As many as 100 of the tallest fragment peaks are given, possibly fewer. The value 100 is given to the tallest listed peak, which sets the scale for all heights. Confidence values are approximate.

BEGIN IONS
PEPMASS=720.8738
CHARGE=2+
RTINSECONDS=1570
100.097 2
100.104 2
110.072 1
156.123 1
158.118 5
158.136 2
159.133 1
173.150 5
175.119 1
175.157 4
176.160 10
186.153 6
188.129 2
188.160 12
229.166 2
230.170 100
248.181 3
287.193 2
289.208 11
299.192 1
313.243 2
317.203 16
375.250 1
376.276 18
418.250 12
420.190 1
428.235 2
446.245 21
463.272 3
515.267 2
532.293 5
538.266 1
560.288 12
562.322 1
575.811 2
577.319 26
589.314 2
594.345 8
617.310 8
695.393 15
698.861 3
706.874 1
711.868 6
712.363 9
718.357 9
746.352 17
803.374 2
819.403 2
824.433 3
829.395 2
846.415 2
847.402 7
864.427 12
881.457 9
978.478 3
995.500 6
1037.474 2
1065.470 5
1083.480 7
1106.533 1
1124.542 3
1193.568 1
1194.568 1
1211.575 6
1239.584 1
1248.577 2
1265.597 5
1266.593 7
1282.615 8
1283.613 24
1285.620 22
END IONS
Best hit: (+229.16)-SENGETW(+31.99)K(+229.16) (90%)
Modified residues: a TMT 6/10/11-plex tag on the N-terminus, dioxidation on W7 and a TMT 6/10/11-plex tag on K8; Elemental formula: C56[13C]8H99N13[15N]2O22; Calculated mass: 1439.7298 Da; Bond coverage: 7 of 7; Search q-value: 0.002; Observed mass: 1439.733 Da
Fragment assignments: y1 at 376.276, y2 at 594.345, y3 at 695.393, y4 at 824.433, y5 at 881.457, y6 at 995.500, y7 at 1124.542, b1 at 317.203, b2 at 446.245, b3 at 560.288, b4 at 617.310, b5 at 746.352, b6 at 847.402, b7 at 1065.470, y2-17 at 577.319, y5-17 at 864.427, y6-17 at 978.478, y7-18 at 1106.533, b2-18 at 428.235, b6-18 at 829.395, a1 at 289.208, a2 at 418.250, a3 at 532.293, a4 at 589.314, a5 at 718.357, a6 at 819.403, a7 at 1037.474, precursor-18^2+ at 711.868, precursor-17^2+ at 712.363, whole tag at 230.170

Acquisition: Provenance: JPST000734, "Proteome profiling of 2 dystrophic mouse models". Sampled organism(s): Mus musculus. Digestion was done with trypsin. Mass spectrometer: Q Exactive. Fragmentation method: HCD.